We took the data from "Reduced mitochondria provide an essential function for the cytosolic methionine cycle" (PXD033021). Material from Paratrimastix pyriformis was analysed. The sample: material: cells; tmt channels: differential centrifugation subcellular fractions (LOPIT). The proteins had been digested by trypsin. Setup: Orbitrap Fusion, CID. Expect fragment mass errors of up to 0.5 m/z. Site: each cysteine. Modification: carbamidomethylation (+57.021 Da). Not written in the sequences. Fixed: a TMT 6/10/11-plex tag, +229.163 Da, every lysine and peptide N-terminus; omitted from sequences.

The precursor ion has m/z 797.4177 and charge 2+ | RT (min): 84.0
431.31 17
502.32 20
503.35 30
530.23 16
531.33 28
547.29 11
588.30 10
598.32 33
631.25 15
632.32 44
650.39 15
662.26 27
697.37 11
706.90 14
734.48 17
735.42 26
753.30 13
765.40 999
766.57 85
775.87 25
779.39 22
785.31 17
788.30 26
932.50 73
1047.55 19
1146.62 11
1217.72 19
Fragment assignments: 503.35 -> y5, 932.50 -> y9, 547.29 -> b3, 662.26 -> b4, 788.30 -> p-H2O^2+
Hits:
1) M[+15.9949]AVDACVVGASIR - 0.90
Mods: oxidation on M1; Formula: C63[13C]4H117N18[15N]O21S2; Matched intensity: 10%; Cleavages seen: 3 of 12; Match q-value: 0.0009; Protein match: ERBB-3 BINDING PROTEIN 1 (PAPYR_8289, A0ABQ8UAZ9); Organism: Paratrimastix pyriformis; Precursor neutral mass: 1592.821 Da